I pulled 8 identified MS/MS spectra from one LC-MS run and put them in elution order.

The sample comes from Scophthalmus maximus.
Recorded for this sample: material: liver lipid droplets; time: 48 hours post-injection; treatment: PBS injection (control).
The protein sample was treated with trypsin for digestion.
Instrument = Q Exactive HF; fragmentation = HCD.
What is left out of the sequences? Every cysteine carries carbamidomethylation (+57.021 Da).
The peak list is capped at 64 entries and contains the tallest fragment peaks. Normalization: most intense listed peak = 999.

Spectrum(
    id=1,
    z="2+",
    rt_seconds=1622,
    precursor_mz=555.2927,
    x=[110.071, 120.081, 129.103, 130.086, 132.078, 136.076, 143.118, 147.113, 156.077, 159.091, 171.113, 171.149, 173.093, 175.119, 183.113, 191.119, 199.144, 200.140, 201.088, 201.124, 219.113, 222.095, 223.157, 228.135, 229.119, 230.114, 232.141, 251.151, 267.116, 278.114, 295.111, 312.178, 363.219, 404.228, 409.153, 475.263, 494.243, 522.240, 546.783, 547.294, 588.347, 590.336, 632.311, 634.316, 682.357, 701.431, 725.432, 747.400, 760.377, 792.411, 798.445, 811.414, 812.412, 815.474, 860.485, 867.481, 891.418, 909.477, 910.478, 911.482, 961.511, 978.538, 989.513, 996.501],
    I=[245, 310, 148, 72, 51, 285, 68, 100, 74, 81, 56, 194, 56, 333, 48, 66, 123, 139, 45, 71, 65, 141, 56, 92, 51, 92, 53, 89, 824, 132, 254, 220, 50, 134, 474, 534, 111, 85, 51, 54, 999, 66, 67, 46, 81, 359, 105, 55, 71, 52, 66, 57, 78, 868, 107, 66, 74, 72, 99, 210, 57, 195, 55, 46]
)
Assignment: MYNIIATQR
Match confidence: 0.99
Labelled peaks: y(5) 588.347, y(7) 815.474, a(2) 267.116, y(4) 475.263, b(3) 409.153, y(6) 701.431, y(1) 175.119, immonium Y 136.076, b(2) 295.111, y(8) 978.538, internal-NI-28 200.140, y(3) 404.228, internal-YN 278.114, a(4) 494.243, internal-NI 228.135, internal-TQ 230.114, b(4) 522.240, y(7)-17 798.445, y(8)-17 961.511, internal-AT 173.093, precursor-17(2+) 546.783

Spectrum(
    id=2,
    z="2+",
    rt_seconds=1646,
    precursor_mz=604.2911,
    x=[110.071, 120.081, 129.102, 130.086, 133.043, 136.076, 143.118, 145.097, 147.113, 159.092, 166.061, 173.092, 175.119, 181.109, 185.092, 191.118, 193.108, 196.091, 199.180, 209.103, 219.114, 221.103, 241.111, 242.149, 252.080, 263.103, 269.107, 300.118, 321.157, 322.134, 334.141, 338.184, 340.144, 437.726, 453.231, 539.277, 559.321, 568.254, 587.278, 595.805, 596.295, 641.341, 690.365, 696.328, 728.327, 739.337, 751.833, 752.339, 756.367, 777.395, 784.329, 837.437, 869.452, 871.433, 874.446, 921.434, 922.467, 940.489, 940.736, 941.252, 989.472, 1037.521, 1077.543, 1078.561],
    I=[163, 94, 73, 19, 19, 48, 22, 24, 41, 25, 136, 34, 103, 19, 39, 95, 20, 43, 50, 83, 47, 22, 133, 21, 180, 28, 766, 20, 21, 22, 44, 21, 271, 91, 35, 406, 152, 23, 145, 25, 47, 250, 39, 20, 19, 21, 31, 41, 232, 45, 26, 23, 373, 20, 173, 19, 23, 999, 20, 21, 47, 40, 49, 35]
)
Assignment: AFDPSMPSTVR
Match confidence: 0.90
Labelled peaks: y(8) 874.446, y(5) 559.321, y(1) 175.119, a(2) 191.118, immonium F 120.081, y(8)(2+) 437.726, y(9) 989.472, b(2) 219.114, y(7) 777.395, b(3) 334.141, y(6) 690.365

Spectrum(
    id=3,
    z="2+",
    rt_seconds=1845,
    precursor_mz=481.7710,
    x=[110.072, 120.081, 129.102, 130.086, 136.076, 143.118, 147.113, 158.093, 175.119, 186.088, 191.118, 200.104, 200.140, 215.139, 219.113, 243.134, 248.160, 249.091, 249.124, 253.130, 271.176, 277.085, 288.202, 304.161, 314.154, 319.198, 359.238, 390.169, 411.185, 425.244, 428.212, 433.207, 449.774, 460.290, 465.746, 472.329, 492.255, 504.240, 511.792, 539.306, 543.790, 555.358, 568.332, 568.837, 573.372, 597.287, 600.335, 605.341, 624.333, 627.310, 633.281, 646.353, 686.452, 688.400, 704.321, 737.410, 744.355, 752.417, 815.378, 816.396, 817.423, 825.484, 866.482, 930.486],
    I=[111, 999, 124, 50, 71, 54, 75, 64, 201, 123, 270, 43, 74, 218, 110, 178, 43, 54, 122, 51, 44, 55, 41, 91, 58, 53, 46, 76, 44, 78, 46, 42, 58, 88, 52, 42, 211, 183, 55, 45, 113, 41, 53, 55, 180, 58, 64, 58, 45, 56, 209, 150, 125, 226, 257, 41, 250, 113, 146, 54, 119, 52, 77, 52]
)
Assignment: M[Oxidation]EILTALR
Match confidence: 0.90
Labelled peaks: y(1) 175.119, y(5) 573.372, y(6) 686.452, y(4) 460.290, b(3) 390.169, y(1)-17 158.093, precursor-64(2+) 449.774, b(2) 277.085, a(2) 249.091, y(3) 359.238, y(2)-17 271.176, y(2) 288.202, y(5)-18 555.358
Looks chimeric with: ANLEAQIAEAEER (3+), giving b(2) 186.088, y(2) 304.161, b(4) 428.212, y(3) 433.207, y(4) 504.240, b(6) 627.310, y(5) 633.281, y(6) 704.321

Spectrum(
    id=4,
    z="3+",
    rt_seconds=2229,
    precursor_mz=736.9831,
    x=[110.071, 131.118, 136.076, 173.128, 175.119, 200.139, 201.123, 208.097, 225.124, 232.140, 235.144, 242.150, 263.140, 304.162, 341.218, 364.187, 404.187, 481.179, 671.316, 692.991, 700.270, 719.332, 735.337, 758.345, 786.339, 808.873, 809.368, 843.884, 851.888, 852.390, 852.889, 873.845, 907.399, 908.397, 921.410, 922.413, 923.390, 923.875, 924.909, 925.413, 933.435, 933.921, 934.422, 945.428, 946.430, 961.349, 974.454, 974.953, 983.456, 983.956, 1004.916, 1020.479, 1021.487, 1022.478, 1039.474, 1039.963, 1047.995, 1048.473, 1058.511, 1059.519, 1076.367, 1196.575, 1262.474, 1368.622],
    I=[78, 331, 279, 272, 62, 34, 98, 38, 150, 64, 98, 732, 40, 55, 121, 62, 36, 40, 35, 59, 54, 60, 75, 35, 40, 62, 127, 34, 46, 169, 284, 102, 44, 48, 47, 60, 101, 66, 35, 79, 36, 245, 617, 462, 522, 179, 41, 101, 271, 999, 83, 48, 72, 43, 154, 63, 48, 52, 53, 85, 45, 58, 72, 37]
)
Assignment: SLYVAEFHSVDPDDDDGDGR
Match confidence: 0.99
Labelled peaks: immonium Y 136.076, a(2) 173.128, y(9) 961.349, y(16)(2+) 873.845, b(2) 201.123, y(18)(2+) 1004.916, immonium H 110.071, y(12) 1262.474, y(2) 232.140, b(3) 364.187, y(1) 175.119, y(13)(2+) 700.270, y(10) 1076.367, y(9)(2+) 481.179, y(4) 404.187
Looks chimeric with: LQVYSFTGDHLPESQAEER (3+), giving b(2) 242.150, y(2) 304.162, b(3) 341.218, y(6) 719.332, y(8) 945.428, y(9) 1058.511

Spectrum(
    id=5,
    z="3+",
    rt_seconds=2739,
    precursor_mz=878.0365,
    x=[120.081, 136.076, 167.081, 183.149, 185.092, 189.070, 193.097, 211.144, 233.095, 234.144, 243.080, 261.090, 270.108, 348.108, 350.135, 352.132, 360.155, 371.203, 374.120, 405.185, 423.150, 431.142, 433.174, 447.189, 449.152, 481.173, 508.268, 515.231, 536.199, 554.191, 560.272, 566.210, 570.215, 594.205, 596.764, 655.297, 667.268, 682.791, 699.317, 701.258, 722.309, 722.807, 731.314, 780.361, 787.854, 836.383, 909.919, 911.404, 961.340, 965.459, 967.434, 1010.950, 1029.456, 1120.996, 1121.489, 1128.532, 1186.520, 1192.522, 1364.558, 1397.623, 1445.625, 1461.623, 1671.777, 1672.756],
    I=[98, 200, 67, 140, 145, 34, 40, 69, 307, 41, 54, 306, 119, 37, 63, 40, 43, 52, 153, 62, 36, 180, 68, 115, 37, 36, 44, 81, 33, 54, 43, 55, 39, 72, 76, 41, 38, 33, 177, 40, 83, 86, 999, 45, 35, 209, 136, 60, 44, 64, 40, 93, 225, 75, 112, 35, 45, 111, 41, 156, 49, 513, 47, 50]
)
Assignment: EMMGYSDFPIPGDYPNYM[Oxidation]HHSK
Match confidence: 0.99
Labelled peaks: y(12)(2+) 731.314, y(12) 1461.623, a(2) 233.095, b(2) 261.090, y(8) 1029.456, y(14)(2+) 836.383, immonium Y 136.076, b(4)-18 431.142, y(12)-64(2+) 699.317, y(12)-64 1397.623, b(3)-18 374.120, internal-PI-28 183.149, y(15)(2+) 909.919, internal-PGD 270.108, internal-SDFP 447.189, y(19)(2+) M+1 1121.489, y(9) 1192.522, immonium F 120.081, y(17)(2+) 1010.950, y(12)-17(2+) 722.807, y(12)-18(2+) 722.309, y(8)(2+) 515.231, y(9)(2+) 596.764, y(19)(2+) 1120.996, b(5)-18 594.205, internal-PI 211.144, internal-PGDY 433.174, y(8)-64 965.459, internal-SDF 350.135, b(2)-18 243.080, y(3) 371.203, y(14) 1671.777, y(20)(2+) 1186.520, y(4) 508.268, b(8) 961.340, internal-DFP 360.155, y(2) 234.144, y(5) 655.297, y(11) 1364.558, internal-MGY 352.132, y(16)(2+) 967.434, b(4) 449.152, internal-GYSD 423.150, y(13)(2+) 787.854, internal-MG 189.070, y(11)(2+) 682.791

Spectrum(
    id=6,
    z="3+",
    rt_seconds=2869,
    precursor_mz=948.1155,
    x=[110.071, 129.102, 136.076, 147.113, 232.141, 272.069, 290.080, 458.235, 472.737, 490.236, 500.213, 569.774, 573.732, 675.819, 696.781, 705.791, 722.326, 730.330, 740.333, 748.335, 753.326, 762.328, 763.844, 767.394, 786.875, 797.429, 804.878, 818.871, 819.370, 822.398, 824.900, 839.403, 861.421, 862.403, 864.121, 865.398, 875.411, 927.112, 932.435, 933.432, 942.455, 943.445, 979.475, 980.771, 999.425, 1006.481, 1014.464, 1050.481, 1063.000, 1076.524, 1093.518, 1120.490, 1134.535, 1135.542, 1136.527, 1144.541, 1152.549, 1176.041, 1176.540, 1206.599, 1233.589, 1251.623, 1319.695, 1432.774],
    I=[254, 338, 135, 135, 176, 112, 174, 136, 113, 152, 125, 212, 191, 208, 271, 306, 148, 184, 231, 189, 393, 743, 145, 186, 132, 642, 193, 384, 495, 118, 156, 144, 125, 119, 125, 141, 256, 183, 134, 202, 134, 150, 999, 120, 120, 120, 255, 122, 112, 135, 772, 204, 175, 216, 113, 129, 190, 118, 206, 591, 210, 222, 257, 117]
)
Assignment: CKDDELTHM[Oxidation]YTLILNPDQTYEVK
Match confidence: 0.90
Labelled peaks: y(8) 979.475, y(9) 1093.518, b(12)(2+) 762.328, y(10) 1206.599, b(13)(2+) M+1 819.370, b(12)-18(2+) 753.326, b(13)(2+) 818.871, y(1)-18 129.102, b(11)(2+) 705.791, b(11)-18(2+) 696.781, y(11) 1319.695, b(14)(2+) 875.411, immonium H 110.071, b(9)(2+) 573.732, y(6) 767.394, y(8)(2+) 490.236, y(7)-17 865.398, y(1) 147.113, immonium Y 136.076, b(15)(2+) 932.435, b(8)(2+) 500.213, b(8) 999.425, y(12) 1432.774

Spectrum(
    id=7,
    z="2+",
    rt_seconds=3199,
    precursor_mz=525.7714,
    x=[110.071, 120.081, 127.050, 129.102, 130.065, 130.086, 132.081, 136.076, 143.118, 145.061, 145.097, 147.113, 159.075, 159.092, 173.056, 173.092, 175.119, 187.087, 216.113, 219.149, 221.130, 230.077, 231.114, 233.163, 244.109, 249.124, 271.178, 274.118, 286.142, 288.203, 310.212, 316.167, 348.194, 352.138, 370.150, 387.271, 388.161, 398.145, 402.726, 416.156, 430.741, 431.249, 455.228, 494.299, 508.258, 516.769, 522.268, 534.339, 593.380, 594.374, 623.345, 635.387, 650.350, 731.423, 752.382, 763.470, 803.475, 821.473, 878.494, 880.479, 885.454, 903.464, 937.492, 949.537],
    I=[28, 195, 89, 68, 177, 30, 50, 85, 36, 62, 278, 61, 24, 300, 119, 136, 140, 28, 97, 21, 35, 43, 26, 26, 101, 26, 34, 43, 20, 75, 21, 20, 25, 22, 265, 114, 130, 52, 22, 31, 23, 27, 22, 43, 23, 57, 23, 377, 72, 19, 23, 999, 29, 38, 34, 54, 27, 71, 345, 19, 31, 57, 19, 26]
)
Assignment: GDGWTFVLR
Match confidence: 0.99
Labelled peaks: y(5) 635.387, y(4) 534.339, y(7) 878.494, immonium W 159.092, immonium F 120.081, y(1) 175.119, a(4) 388.161, b(2) 173.056, y(3) 387.271, internal-GW 244.109, internal-GW-28 216.113, y(2) 288.203, y(6) 821.473, a(2) 145.061, precursor-18(2+) 516.769, b(4)-18 398.145, b(3) 230.077, internal-TF-28 221.130, y(2)-17 271.178, b(4) 416.156, internal-TF 249.124, internal-TF-18 231.114, internal-TFV 348.194, y(7)-18(2+) 430.741, y(6)-17(2+) 402.726

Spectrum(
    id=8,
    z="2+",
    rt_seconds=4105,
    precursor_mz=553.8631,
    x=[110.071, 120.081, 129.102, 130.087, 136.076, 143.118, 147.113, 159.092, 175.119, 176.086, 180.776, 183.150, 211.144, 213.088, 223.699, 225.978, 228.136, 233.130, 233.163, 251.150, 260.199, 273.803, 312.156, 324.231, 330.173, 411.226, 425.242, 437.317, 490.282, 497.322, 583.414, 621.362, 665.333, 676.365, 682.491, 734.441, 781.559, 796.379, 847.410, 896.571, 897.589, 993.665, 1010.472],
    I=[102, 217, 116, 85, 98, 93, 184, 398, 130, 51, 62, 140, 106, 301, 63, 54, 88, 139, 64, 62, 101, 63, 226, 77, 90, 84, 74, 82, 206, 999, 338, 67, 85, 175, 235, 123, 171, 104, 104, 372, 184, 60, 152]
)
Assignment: LPDVVPLIIK
Match confidence: 0.99
Labelled peaks: y(9)(2+) 497.322, y(8) 896.571, y(5) 583.414, internal-PD 213.088, y(6) 682.491, internal-PDV 312.156, y(1) 147.113, y(7) 781.559, a(2) 183.150, b(7) 734.441, y(1)-18 129.102, b(2) 211.144, y(2) 260.199, y(1)-17 130.087, internal-PDVV 411.226, internal-PLI 324.231, b(4) 425.242, b(6) 621.362